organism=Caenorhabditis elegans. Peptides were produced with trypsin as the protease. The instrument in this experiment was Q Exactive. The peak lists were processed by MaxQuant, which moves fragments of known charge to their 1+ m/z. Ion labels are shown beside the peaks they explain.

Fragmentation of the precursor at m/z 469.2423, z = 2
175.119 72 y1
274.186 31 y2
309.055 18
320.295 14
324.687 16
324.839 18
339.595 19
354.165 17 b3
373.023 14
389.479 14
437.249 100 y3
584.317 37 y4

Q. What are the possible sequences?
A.
  (pyro)-QELFYVR, probability 99%

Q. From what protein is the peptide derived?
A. NADH dehydrogenase [ubiquinone] 1 alpha subcomplex subunit 4 (CELE_Y11D7A.10, Q9U2R7), residues 40 to 46.

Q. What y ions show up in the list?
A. y1, y2, y3 and y4.

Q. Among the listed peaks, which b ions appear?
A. b3.

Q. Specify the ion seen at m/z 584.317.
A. m/z: 584.317 | Ion: y4 | Description: the last 4 residues (FYVR), charge 1+